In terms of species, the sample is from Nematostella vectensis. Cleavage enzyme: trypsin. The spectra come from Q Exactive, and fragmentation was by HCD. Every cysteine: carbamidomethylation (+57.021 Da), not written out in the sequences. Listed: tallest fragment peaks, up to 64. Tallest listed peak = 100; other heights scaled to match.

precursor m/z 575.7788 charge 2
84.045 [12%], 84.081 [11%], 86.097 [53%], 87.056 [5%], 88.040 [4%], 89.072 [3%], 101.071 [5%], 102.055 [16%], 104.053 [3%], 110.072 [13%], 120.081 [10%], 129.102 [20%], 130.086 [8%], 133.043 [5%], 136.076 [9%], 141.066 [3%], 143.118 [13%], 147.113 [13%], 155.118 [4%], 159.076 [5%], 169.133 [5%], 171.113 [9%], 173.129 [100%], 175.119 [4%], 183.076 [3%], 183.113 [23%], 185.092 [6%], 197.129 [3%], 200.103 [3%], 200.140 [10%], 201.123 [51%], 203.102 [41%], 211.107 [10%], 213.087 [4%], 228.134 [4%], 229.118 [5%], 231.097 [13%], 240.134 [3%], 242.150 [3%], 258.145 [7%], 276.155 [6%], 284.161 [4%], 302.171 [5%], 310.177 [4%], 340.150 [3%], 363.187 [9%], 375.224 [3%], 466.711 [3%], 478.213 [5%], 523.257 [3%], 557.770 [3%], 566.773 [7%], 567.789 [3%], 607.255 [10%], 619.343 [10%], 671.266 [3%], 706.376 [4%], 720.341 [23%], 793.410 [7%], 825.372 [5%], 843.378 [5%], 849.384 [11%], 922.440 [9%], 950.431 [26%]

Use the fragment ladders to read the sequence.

The precursor has m/z 575.7788 and charge 2+, which gives a neutral mass of 1149.543 Da.

We read the y series from the C-terminus, starting from water plus a proton (19.018):
y1 147.113: +128.095 = K
y2 276.155: +129.042 = E
y3 363.187: +87.032 = S
y4 478.213: +115.026 = D
y5 607.255: +129.042 = E
y6 720.341: +113.086 = L/I
y7 849.384: +129.043 = E
y8 950.431: +101.047 = T
Last y ion to whole peptide (MH+): 200.12 = a mass that would fit L/I + S, or T + V

Stepping through the b ions from the N-terminus, beginning from a proton (1.007):
b2 201.123: +200.116 = a mass that would fit L/I + S, or T + V
b3 302.171: +101.048 = T

What the steps support is [200.116]TELEDSEK; they leave the rest open. Mass does not tell L from I, so L stands for either.

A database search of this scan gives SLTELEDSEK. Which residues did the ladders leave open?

The gap of 200.116 is SL, calculated 200.116.
The whole peptide comes to 1149.540 Da, against 1149.543 measured.

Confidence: 0.99
Fragment assignments:
173.129: a2
86.097: imm L/I
201.123: b2
203.102: internal TE-CO
950.431: y8
720.341: y6
183.113: b2-H2O
129.102: y1-H2O
102.055: imm E
147.113: y1
231.097: internal TE
84.045: imm E-H2O
849.384: y7
84.081: imm K-NH3
607.255: y5
363.187: y3
130.086: y1-NH3
566.773: precursor-H2O++
258.145: y2-H2O
276.155: y2
302.171: b3
478.213: y4
284.161: b3-H2O
88.040: imm D
213.087: internal TE-H2O
466.711: y8-H2O++
523.257: y9-H2O++